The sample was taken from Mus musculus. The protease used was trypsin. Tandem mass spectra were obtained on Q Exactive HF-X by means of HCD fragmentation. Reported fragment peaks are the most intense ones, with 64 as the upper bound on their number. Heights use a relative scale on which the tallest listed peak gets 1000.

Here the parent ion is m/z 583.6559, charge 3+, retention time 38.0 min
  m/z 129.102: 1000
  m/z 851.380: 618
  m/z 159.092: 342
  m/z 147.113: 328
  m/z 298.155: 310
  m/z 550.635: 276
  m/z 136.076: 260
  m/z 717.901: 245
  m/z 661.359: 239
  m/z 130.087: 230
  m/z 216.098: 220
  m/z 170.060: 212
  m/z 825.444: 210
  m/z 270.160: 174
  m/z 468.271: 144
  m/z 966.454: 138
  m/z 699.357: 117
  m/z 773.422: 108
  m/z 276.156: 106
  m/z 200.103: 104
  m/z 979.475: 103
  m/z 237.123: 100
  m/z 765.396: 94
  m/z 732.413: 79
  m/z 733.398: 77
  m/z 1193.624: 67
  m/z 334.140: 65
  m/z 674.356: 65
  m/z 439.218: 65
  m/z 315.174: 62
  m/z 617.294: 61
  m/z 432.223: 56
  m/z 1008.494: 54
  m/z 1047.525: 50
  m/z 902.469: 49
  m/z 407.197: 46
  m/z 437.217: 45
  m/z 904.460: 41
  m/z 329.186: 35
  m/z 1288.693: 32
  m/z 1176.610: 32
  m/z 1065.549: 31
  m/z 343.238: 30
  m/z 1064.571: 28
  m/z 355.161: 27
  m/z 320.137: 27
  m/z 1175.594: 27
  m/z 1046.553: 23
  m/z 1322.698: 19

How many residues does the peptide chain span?
Length: 14 residues.

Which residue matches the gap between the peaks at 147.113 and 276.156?
The residue mass of glutamate (E) is 129.043, which matches the gap of 129.043.

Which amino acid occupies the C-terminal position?
The residue is lysine (K).

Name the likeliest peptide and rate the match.
VSQLKEEVRLQYEK
Estimated confidence: very high

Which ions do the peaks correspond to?
y1-H2O (129.10) | y1-NH3 (130.09) | imm. Y (136.08) | y1 (147.11) | b5-NH3 2+ (270.16) | y2 (276.16) | y3 (439.22) | y7 2+ (468.27) | y13 3+ (550.64) | y10 2+ (661.36) | y11 2+ (717.90) | y12-NH3 2+ (773.42) | y13 2+ (825.44) | y8-H2O (1046.55) | y8 (1064.57) | y9-H2O (1175.59) | y9 (1193.62)